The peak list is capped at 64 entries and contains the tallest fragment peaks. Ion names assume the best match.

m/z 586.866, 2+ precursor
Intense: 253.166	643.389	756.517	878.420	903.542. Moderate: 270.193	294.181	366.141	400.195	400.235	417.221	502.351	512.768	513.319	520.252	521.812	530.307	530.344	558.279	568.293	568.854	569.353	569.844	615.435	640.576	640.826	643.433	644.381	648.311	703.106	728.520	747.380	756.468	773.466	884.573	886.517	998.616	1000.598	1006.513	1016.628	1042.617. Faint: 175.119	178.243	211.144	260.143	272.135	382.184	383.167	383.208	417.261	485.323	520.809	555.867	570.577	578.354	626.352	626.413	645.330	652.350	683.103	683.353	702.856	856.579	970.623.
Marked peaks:
mz,ion
175.119,y1
253.166,b2-NH3
270.193,b2
272.135,y2-NH3
400.195,y3-NH3
400.235,b3-NH3
417.221,y3
417.261,b3
502.351,a4
513.319,b4-NH3
521.812,y8-NH3++
530.307,y4
530.344,b4
578.354,prec-NH3++
615.435,a5
643.389,y5
643.433,b5
728.520,a6
756.468,y6
756.517,b6
856.579,a7
884.573,b7
886.517,y7-NH3
903.542,y7
970.623,a8
998.616,b8
1042.617,y8-NH3
Best hit: IRFILIQNR - high
PTMs: none
Explained intensity: 60%
Species: Homo sapiens
Likely co-fragmented peptide: TRFDQVMKF, charge 2, m/z 586.30; its peaks: y2 294.181, b4 520.252, b5 648.311, y5 652.350, b6 747.380, b7 878.420, b8 1006.513

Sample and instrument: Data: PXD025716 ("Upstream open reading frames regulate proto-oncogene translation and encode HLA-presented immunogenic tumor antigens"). The sample was prepared from Homo sapiens. Experimental condition: material: CD34-enriched hematopoietic progenitor cells from mobilized blood; clinical group: benign (no hematological malignancy); extract: HLA class I peptides (W6/32 immunoaffinity); method: nano-LC-MS/MS, Orbitrap Fusion Lumos, CID, positive. There was no protease digestion in this experiment. Fragmentation mode: CID.